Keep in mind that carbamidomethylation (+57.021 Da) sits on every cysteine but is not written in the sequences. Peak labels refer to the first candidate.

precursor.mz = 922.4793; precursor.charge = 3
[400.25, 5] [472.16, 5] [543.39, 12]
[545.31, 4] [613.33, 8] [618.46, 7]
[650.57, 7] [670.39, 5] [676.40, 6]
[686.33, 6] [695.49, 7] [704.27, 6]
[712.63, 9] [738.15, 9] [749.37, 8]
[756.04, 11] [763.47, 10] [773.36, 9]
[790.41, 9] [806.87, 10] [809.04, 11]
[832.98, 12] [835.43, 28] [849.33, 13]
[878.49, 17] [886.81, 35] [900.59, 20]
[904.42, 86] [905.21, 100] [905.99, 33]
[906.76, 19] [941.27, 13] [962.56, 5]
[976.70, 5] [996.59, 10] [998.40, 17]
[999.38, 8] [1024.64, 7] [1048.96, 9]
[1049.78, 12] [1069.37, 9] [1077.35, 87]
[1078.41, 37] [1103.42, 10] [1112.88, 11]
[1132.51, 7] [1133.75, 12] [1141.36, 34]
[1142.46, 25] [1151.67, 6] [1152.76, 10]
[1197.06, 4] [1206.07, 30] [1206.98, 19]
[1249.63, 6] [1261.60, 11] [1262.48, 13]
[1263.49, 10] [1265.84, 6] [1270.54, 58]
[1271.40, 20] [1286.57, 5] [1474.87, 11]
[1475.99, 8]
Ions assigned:
  543.39 y5
  613.33 b5
  650.57 y12(2+)
  670.39 b6
  849.33 y17(2+)
  905.21 y18(2+) or y8
  941.27 y19(2+)
  962.56 y9
  998.40 y20(2+)
  1048.96 y21(2+)
  1049.78 y10
  1077.35 y22(2+)
  1103.42 b22-H2O(2+)
  1141.36 y23(2+)
  1151.67 b23-H2O(2+)
  1206.07 y24(2+)
  1270.54 y25(2+)
Sequences that fit:
#1 LIEEQGTNALAAALAHLSGFSQPPSSR (confidence 99%)
PTMs: none
Chemical formula: C120H193N35O40
Mass error: +0.6 ppm
Share of listed intensity explained: 40%
Cleavages seen: 12 of 26
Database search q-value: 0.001
Measured neutral mass: 2764.416 Da
Stretches of unproven order: A9-L10, A11-A15, H16-L17, G19-Q22, P23-R27

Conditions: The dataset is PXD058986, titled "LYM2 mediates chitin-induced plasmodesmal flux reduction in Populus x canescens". The sample comes from Populus tremula x Populus alba. Experimental condition: strain: INRA 717-1B4; material: leaf; extract: chitin bead affinity pull-down, SDS-PAGE gel slice in-gel tryptic digest. The protease used was trypsin. For these measurements the instrument was LTQ Orbitrap Velos. MS2 resolution: low (0.5 m/z tolerance).